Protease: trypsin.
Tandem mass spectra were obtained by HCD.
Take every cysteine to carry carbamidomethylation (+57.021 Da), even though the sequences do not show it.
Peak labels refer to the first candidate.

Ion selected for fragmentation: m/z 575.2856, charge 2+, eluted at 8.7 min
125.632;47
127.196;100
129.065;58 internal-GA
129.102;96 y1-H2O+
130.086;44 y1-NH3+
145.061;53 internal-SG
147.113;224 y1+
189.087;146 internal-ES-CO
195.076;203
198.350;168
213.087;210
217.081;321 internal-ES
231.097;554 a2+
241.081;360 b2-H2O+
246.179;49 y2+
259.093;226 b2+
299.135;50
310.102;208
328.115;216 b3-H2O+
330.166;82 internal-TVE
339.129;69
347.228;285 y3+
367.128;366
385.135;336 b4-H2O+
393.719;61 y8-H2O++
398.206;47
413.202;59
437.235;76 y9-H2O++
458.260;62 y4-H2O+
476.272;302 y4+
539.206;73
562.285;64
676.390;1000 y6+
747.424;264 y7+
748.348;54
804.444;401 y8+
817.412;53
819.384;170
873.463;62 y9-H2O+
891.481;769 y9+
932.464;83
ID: EESGATVETVK
Estimated confidence: 99%
Modified residues: none; Molecular formula: C47H80N12O21; Calculated monoisotopic mass: 1148.5561 Da; Mass error: +0.5 ppm; Intensity explained: 75%; Bonds covered: 8 of 10; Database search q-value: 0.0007